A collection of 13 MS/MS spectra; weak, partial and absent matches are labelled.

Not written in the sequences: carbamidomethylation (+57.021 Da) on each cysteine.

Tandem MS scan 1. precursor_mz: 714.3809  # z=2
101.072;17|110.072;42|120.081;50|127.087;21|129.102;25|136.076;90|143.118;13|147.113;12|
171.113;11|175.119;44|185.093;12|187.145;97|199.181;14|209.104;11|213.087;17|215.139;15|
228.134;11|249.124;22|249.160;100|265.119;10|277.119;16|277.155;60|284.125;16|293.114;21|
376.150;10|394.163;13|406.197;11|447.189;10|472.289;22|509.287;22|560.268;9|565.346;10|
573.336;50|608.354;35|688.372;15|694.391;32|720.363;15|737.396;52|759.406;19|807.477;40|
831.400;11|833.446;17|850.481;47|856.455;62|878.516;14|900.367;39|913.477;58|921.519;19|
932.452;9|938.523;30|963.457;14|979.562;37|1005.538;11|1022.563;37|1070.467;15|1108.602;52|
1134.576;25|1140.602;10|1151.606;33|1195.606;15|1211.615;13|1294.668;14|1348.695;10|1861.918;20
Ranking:
1) LYEALVKDYTGR [30%]
2) something else [70%]
Matched peaks:
101.072;17 "?"|110.072;42 "?"|120.081;50 "?"|127.087;21 "?"|129.102;25 "?"|136.076;90 "imm. Y"|143.118;13 "?"|147.113;12 "?"|
171.113;11 "?"|175.119;44 "y1"|185.093;12 "?"|187.145;97 "?"|199.181;14 "?"|209.104;11 "?"|213.087;17 "?"|215.139;15 "?"|
228.134;11 "?"|249.124;22 "?"|249.160;100 "a2"|265.119;10 "?"|277.119;16 "?"|277.155;60 "b2"|284.125;16 "?"|293.114;21 "?"|
376.150;10 "?"|394.163;13 "?"|406.197;11 "b3"|447.189;10 "?"|472.289;22 "?"|509.287;22 "?"|560.268;9 "?"|565.346;10 "?"|
573.336;50 "?"|608.354;35 "?"|688.372;15 "?"|694.391;32 "?"|720.363;15 "?"|737.396;52 "?"|759.406;19 "?"|807.477;40 "?"|
831.400;11 "?"|833.446;17 "?"|850.481;47 "?"|856.455;62 "?"|878.516;14 "?"|900.367;39 "?"|913.477;58 "?"|921.519;19 "?"|
932.452;9 "?"|938.523;30 "?"|963.457;14 "?"|979.562;37 "?"|1005.538;11 "y9-NH3"|1022.563;37 "y9"|1070.467;15 "?"|1108.602;52 "?"|
1134.576;25 "y10-NH3"|1140.602;10 "?"|1151.606;33 "y10"|1195.606;15 "?"|1211.615;13 "?"|1294.668;14 "?"|1348.695;10 "?"|1861.918;20 "?"

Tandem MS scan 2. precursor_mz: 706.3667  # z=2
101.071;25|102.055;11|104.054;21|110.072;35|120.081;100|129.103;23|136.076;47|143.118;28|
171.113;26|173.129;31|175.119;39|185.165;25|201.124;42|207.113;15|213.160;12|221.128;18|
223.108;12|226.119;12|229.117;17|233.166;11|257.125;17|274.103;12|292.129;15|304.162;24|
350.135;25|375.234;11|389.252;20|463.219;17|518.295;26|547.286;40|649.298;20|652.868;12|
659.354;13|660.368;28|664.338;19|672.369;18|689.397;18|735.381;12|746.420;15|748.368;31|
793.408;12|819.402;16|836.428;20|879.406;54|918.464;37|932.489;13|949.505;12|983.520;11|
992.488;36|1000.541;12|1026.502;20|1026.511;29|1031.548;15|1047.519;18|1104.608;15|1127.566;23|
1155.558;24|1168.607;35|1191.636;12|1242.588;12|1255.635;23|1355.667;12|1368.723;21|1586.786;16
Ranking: none found

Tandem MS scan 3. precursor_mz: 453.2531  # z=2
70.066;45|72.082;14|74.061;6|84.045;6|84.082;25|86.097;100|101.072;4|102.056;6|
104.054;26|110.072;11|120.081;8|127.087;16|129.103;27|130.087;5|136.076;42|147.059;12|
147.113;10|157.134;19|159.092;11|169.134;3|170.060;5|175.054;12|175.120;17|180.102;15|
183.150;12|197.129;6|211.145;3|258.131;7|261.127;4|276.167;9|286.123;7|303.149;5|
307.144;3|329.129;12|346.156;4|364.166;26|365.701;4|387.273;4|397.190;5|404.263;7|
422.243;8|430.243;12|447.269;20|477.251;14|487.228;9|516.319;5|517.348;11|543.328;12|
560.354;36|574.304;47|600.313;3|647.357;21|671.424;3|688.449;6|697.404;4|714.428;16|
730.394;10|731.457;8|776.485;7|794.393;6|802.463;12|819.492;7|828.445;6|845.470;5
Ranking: unidentified

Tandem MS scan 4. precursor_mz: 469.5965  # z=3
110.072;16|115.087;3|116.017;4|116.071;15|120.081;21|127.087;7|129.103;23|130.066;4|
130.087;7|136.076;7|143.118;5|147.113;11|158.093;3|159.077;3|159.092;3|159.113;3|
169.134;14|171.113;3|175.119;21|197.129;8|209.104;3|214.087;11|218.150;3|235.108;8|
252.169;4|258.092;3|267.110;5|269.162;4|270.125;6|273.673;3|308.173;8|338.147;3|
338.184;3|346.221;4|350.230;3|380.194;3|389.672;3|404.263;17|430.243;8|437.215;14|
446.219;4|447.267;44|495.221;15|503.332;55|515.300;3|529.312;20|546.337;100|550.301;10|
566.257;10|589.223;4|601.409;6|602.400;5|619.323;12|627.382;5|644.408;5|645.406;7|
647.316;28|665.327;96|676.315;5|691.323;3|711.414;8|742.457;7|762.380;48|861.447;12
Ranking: unknown

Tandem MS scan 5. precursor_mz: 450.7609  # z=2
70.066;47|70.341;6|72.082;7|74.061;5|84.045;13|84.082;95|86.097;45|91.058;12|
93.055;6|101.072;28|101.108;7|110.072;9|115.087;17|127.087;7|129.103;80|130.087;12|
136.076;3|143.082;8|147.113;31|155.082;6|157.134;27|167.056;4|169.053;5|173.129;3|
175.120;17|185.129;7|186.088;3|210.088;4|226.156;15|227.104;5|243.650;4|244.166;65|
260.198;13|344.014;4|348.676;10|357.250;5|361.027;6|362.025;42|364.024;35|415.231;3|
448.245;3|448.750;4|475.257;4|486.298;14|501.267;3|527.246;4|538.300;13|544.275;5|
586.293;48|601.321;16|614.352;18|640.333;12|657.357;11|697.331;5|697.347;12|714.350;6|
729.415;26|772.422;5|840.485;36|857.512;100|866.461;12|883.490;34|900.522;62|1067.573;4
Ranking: none found

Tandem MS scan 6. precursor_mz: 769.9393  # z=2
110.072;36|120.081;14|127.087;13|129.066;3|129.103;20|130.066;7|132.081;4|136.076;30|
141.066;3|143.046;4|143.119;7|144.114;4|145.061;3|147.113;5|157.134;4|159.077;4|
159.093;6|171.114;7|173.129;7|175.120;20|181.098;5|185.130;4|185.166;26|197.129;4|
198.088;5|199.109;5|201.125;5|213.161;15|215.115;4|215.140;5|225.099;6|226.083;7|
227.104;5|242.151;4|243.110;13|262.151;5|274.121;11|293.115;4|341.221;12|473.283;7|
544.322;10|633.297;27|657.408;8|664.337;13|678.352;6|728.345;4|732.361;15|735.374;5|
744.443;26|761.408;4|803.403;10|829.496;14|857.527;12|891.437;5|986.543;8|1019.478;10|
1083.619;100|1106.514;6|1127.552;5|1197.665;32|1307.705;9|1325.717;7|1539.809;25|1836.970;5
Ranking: unknown

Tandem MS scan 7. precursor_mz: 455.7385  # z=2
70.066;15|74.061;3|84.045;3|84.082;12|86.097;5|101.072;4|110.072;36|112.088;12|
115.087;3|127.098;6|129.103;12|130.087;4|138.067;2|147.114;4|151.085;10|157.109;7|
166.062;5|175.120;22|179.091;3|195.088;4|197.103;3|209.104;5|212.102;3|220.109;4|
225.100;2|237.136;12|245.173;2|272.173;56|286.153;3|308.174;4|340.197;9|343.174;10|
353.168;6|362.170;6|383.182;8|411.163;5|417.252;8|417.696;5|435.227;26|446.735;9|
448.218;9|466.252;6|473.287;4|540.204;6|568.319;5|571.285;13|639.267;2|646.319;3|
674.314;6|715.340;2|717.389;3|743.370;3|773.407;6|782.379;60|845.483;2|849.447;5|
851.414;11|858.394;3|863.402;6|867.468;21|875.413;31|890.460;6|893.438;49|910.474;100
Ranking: not identified

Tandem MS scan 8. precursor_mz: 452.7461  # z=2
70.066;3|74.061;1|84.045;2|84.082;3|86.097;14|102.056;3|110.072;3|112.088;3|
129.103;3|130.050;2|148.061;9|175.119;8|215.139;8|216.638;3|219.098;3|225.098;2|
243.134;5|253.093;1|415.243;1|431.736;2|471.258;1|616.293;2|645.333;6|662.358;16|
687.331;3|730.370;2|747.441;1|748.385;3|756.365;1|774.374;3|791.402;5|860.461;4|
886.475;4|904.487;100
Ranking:
1) LETETRR [50%]
2) something else [50%]
Matched peaks:
70.066;3 "?"|74.061;1 "imm. T"|84.045;2 "imm. E-H2O"|84.082;3 "?"|86.097;14 "imm. L/I"|102.056;3 "imm. E"|110.072;3 "?"|112.088;3 "imm. R-NH3"|
129.103;3 "?"|130.050;2 "?"|148.061;9 "?"|175.119;8 "y1"|215.139;8 "a2"|216.638;3 "?"|219.098;3 "?"|225.098;2 "?"|
243.134;5 "b2"|253.093;1 "?"|415.243;1 "y3-NH3"|431.736;2 "?"|471.258;1 "?"|616.293;2 "?"|645.333;6 "y5-NH3"|662.358;16 "y5"|
687.331;3 "?"|730.370;2 "b6"|747.441;1 "?"|748.385;3 "?"|756.365;1 "?"|774.374;3 "y6-NH3"|791.402;5 "y6"|860.461;4 "?"|
886.475;4 "?"|904.487;100 "prec"

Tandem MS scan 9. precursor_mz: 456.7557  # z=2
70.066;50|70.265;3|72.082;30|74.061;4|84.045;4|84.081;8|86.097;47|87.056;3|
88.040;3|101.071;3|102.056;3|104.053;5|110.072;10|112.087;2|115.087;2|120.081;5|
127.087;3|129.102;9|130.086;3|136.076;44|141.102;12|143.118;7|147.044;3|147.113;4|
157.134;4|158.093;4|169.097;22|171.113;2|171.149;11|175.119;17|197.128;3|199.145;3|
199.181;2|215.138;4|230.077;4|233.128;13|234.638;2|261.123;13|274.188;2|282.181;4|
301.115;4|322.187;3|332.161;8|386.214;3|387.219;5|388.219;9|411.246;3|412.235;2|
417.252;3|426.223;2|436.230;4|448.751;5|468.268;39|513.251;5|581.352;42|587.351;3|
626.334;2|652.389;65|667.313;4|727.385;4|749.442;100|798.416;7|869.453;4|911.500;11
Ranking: unidentified

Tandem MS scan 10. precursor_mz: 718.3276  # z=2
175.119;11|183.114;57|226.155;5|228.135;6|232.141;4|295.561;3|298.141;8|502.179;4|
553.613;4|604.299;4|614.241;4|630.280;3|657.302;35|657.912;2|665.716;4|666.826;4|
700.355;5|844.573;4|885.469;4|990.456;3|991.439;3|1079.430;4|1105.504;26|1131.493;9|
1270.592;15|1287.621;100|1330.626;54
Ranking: no confident match

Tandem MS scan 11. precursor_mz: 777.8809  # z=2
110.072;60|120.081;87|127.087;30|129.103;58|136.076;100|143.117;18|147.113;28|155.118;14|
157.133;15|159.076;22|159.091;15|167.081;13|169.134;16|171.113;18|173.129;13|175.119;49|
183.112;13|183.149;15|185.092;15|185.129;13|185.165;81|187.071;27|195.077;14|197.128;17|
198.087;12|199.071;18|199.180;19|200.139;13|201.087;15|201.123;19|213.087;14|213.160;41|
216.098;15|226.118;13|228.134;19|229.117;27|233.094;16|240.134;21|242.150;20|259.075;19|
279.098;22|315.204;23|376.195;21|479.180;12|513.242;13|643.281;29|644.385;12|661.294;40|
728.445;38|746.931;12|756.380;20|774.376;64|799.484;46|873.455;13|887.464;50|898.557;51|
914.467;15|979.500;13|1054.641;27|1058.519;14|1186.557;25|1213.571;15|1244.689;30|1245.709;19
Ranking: no peptide assigned

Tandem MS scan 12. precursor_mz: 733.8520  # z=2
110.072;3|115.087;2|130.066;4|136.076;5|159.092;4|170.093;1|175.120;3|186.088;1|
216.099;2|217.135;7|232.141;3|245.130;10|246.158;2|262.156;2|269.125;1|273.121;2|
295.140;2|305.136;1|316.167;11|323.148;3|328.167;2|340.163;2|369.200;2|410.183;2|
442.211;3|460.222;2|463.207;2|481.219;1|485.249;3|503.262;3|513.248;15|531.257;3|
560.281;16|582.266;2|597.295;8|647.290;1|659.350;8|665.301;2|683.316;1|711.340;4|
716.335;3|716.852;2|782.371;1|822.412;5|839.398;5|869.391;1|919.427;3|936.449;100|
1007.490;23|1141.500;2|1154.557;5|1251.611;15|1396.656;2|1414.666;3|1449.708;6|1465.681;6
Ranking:
1) GGTPFAPGANPMHGR [99%]
PTMs: none
Backbone bonds with an ion: 11 of 14
Matched peaks:
110.072;3 "imm. H"|115.087;2 "?"|130.066;4 "?"|136.076;5 "?"|159.092;4 "?"|170.093;1 "?"|175.120;3 "y1"|186.088;1 "internal-AN"|
216.099;2 "b3"|217.135;7 "internal-PF-CO"|232.141;3 "y2"|245.130;10 "internal-PF"|246.158;2 "?"|262.156;2 "?"|269.125;1 "?"|273.121;2 "?"|
295.140;2 "b4-H2O"|305.136;1 "?"|316.167;11 "internal-PFA"|323.148;3 "?"|328.167;2 "?"|340.163;2 "internal-PGAN"|369.200;2 "y3"|410.183;2 "?"|
442.211;3 "b5-H2O"|460.222;2 "b5"|463.207;2 "?"|481.219;1 "?"|485.249;3 "?"|503.262;3 "a6"|513.248;15 "b6-H2O"|531.257;3 "b6"|
560.281;16 "?"|582.266;2 "?"|597.295;8 "y5"|647.290;1 "?"|659.350;8 "?"|665.301;2 "?"|683.316;1 "?"|711.340;4 "y6"|
716.335;3 "?"|716.852;2 "?"|782.371;1 "y7"|822.412;5 "?"|839.398;5 "y8"|869.391;1 "?"|919.427;3 "y9-NH3"|936.449;100 "y9"|
1007.490;23 "y10"|1141.500;2 "?"|1154.557;5 "y11"|1251.611;15 "y12"|1396.656;2 "?"|1414.666;3 "?"|1449.708;6 "?"|1465.681;6 "?"

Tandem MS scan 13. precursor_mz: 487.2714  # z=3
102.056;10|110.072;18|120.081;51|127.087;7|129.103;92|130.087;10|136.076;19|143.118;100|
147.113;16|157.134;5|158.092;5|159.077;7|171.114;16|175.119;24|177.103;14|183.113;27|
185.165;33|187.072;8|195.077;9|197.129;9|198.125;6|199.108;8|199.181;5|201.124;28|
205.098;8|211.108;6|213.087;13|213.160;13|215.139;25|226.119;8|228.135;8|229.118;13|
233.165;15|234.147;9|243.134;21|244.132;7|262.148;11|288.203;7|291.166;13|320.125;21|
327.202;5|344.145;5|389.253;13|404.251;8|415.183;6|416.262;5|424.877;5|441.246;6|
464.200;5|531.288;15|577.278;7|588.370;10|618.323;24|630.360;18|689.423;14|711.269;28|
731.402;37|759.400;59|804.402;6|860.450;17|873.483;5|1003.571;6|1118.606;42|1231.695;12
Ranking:
1) EVIDADKTALLGSK [99%]
PTMs: none
Backbone bonds with an ion: 9 of 13
Protein's organism: Enterobacter cloacae
Matched peaks:
102.056;10 "a1"|110.072;18 "?"|120.081;51 "?"|127.087;7 "?"|129.103;92 "y1-H2O"|130.087;10 "y1-NH3"|136.076;19 "?"|143.118;100 "?"|
147.113;16 "y1"|157.134;5 "?"|158.092;5 "?"|159.077;7 "?"|171.114;16 "?"|175.119;24 "?"|177.103;14 "?"|183.113;27 "?"|
185.165;33 "?"|187.072;8 "?"|195.077;9 "?"|197.129;9 "?"|198.125;6 "?"|199.108;8 "?"|199.181;5 "?"|201.124;28 "a2"|
205.098;8 "?"|211.108;6 "b2-H2O"|213.087;13 "?"|213.160;13 "?"|215.139;25 "?"|226.119;8 "?"|228.135;8 "?"|229.118;13 "b2"|
233.165;15 "?"|234.147;9 "y2"|243.134;21 "?"|244.132;7 "?"|262.148;11 "?"|288.203;7 "?"|291.166;13 "y3"|320.125;21 "?"|
327.202;5 "?"|344.145;5 "?"|389.253;13 "?"|404.251;8 "y4"|415.183;6 "?"|416.262;5 "?"|424.877;5 "?"|441.246;6 "?"|
464.200;5 "?"|531.288;15 "?"|577.278;7 "?"|588.370;10 "y6"|618.323;24 "?"|630.360;18 "?"|689.423;14 "y7"|711.269;28 "?"|
731.402;37 "?"|759.400;59 "?"|804.402;6 "?"|860.450;17 "?"|873.483;5 "?"|1003.571;6 "y10"|1118.606;42 "y11"|1231.695;12 "y12"

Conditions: organism=Enterobacter cloacae. The sample was digested using trypsin. The instrument in this experiment was Q Exactive Plus. Where isotope peaks gave a fragment's charge, it was converted to its singly charged m/z.